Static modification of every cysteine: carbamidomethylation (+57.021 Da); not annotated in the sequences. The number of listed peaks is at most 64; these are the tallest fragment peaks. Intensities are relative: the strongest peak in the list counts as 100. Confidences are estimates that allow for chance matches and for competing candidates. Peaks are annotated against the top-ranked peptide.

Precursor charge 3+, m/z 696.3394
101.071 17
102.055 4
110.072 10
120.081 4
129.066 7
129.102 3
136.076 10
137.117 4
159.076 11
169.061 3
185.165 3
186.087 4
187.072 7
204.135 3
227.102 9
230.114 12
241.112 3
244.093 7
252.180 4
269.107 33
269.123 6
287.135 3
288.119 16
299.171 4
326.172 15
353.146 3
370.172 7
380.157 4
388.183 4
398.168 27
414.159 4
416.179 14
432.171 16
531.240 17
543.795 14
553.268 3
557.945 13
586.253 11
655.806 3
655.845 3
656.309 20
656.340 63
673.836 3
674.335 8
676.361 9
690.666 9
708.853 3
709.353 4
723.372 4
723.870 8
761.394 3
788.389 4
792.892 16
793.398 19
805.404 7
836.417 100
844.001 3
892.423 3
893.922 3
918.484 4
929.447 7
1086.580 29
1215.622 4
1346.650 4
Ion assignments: 204.135: y2 +GK, 676.361: y7, 805.404: y8 +E, 918.484: y9 +L, 1086.580: y11 +PA, 543.795: y11++, 1215.622: y12 +E, 1346.650: y13 +M, 673.836: y13++, 723.372: y14++ +V, 836.417: y16++ +PE, 929.447: y18++ +GE, 129.066: b2 +GA, 230.114: b3 +T, 287.135: b4 +G, 416.179: b5 +E, 129.102: y1-H2O, 788.389: y8-NH3, 892.423: y17-NH3++, 269.123: b4-H2O, 398.168: b5-H2O, 101.071: a2, 388.183: a5, 690.666: parent-NH3+++, 159.076: internal TG, 169.061: internal GE-H2O, 187.072: internal GE, 227.102: internal EP, 288.119: internal TGE, 326.172: internal PEV, 586.253: internal PEVME, 102.055: Imm-E
Proposed peptide: GATGEPEVMEPALEGTGKEGK [99%]
Chemical formula: C87H143N23O34S
Calculated monoisotopic mass: 2085.9888 Da
Error: +3.6 ppm
Matched intensity: 55%
Bond coverage: 12 of 20
Measured neutral mass: 2085.996 Da

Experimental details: The sample comes from Homo sapiens. Sample details: material: cells; strain: 143B.TK- and its rho0 derivative (mixed); method: SILAC labelling, Q Exactive; silac mix: rho0 cells versus parental 143B.TK- cells. Enzyme used for proteolysis: trypsin. Method used for fragmentation: HCD.